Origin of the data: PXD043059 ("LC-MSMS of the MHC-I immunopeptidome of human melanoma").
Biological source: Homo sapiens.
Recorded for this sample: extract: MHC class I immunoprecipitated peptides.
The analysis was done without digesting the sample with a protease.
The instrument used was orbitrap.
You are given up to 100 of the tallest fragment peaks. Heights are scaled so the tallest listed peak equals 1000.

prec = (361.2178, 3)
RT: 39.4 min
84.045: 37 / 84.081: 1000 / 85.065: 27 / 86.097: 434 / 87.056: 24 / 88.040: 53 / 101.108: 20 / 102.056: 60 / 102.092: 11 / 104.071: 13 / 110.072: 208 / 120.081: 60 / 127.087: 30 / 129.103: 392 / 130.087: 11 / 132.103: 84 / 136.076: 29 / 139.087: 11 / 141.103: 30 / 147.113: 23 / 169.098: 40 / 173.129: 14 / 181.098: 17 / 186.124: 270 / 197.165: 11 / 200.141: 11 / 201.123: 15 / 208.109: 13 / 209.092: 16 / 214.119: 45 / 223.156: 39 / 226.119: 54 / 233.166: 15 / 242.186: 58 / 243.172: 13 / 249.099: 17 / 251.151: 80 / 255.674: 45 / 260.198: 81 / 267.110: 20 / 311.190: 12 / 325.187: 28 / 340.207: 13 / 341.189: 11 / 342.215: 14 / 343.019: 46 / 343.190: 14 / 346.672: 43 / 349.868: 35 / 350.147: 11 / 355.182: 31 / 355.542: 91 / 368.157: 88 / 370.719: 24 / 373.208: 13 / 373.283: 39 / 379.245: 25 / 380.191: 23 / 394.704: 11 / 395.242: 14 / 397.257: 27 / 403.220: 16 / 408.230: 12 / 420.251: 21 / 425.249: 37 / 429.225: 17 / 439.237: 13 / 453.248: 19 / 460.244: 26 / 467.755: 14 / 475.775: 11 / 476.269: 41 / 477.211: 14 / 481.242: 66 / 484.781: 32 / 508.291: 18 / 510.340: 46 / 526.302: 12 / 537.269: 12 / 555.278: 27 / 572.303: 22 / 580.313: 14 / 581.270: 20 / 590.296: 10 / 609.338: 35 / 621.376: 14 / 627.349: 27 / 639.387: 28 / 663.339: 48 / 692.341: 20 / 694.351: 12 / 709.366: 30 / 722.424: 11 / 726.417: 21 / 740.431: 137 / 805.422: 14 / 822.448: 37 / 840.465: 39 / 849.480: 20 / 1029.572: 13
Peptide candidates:
1. KNVTEHLKL	99%
PTMs: none
Source protein: Zinc finger MYM-type protein 4 (ZMYM4, Q5VZL5)
Position in protein: 1394-1402
Fragment ions: 132.10: y1+ | 260.20: y2+ | 373.28: y3+ | 510.34: y4+ | 255.67: y4++ | 639.39: y5+ | 740.43: y6+ | 370.72: y6++ | 420.25: y7++ | 342.22: b3+ | 572.30: b5+ | 709.37: b6+ | 355.18: b6++ | 822.45: b7+ | 475.78: b8++ | 242.19: y2-H2O+ | 243.17: y2-NH3+ | 621.38: y5-H2O+ | 311.19: y5-H2O++ | 722.42: y6-H2O+ | 226.12: b2-NH3+ | 325.19: b3-NH3+ | 425.25: b4-H2O+ | 555.28: b5-NH3+ | 692.34: b6-NH3+ | 346.67: b6-NH3++ | 805.42: b7-NH3+ | 403.22: b7-NH3++ | 101.11: a1+ | 355.54: precursor-NH3+++ | 350.15: internal TEH-H2O | 368.16: internal TEH | 379.25: internal HLK | 380.19: internal EHL | 481.24: internal TEHL | 508.29: internal EHLK | 84.05: E-H2O immonium | 84.08: K-NH3 immonium | 86.10: L/I immonium | 87.06: N immonium | 102.06: E immonium | 110.07: H immonium